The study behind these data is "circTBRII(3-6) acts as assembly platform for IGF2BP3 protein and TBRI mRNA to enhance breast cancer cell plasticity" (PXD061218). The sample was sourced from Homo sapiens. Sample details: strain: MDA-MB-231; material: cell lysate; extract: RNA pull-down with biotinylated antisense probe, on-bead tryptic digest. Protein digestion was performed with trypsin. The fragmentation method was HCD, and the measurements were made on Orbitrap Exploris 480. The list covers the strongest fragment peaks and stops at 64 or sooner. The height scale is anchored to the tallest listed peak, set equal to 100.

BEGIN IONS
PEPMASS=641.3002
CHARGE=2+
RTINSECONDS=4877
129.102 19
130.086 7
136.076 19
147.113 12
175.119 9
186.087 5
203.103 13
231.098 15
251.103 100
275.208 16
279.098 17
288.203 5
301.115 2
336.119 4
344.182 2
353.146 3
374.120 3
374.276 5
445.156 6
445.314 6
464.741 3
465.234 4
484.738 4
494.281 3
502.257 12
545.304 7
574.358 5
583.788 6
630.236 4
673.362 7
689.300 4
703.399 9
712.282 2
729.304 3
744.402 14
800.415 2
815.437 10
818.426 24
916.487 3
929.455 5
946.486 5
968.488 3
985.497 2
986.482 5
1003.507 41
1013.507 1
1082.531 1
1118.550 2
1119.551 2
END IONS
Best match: DYGQDEEAVKK - high, 99%
Mods: none
Precursor mass error: -2.0 ppm
Backbone bonds with an ion: 10 of 10
From protein: Poly [ADP-ribose] polymerase 1 (PARP1, P09874)
Protein positions: 644-654
Neutral mass: 1280.586 Da
Termini: one end was not made by the enzyme
Ions assigned: 251.103 a2, 1003.507 y9, 818.426 y7, 129.102 y1-H2O, 136.076 imm Y, 279.098 b2, 275.208 y2, 502.257 y9++, 147.113 y1, 703.399 y6, 130.086 y1-NH3, 445.314 y4, 583.788 y10++, 445.156 DEEA internal, 574.358 y5, 986.482 y9-NH3, 374.276 y3, 186.087 GQ internal, 946.486 y8, 929.455 y8-NH3, 465.234 y8-NH3++, 336.119 b3, 374.120 DEE internal, 464.741 y8-H2O++, 985.497 y9-H2O, 301.115 GQD internal, 800.415 y7-H2O